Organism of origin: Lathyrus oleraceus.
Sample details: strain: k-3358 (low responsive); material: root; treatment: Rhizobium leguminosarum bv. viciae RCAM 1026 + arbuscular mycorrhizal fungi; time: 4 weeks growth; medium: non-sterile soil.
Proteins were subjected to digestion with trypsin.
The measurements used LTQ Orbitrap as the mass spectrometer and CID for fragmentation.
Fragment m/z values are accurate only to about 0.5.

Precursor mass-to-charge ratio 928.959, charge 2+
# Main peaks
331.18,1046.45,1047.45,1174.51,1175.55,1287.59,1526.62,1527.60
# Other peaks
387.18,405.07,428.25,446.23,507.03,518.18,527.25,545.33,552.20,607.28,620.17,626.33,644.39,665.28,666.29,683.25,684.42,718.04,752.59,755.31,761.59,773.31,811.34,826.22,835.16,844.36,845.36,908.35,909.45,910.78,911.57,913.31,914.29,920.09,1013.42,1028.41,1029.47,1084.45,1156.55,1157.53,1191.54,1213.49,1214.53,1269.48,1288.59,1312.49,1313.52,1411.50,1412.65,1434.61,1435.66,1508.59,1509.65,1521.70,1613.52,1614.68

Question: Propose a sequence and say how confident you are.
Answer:
* GMFSFLKDSAEVVDSPK, probability 0.99

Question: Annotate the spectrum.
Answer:
- 331.18: y3
- 405.07: b4-H2O
- 428.25: y4-H2O
- 446.23: y4
- 527.25: y5-H2O
- 545.33: y5
- 552.20: b5-H2O
- 607.28: b11^2+
- 626.33: y6-H2O
- 644.39: y6 or y12^2+
- 665.28: b6-H2O
- 666.29: b6-H2O iso1
- 683.25: b6
- 684.42: b6 iso1
- 718.04: y13^2+
- 755.31: y7-H2O
- 761.59: y14^2+
- 773.31: y7
- 811.34: b7
- 835.16: y15^2+
- 844.36: y8
- 845.36: y8 iso1
- 908.35: b8-H2O
- 913.31: y9-H2O
- 920.09: precursor-H2O^2+
- 1013.42: b9
- 1028.41: y10-H2O
- 1046.45: y10
- 1047.45: y10 iso1
- 1084.45: b10
- 1156.55: y11-H2O
- 1174.51: y11
- 1175.55: y11 iso1
- 1213.49: b11
- 1214.53: b11 iso1
- 1287.59: y12
- 1288.59: y12 iso1
- 1312.49: b12
- 1313.52: b12 iso1
- 1411.50: b13
- 1412.65: b13 iso1
- 1434.61: y13
- 1435.66: y13 iso1
- 1508.59: b14-H2O
- 1521.70: y14
- 1526.62: b14
- 1527.60: b14 iso1

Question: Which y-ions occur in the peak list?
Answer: y3, y4, y5, y7, y8, y10, y11, y12, y13, y14 and y15.

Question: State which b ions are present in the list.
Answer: b6, b7, b9, b10, b11, b12, b13 and b14.

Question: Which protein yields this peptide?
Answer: Leghemoglobin Lb120-1 (O80405, Pisum sativum), residues 41 to 57 (other genes whose proteins hold it: 4).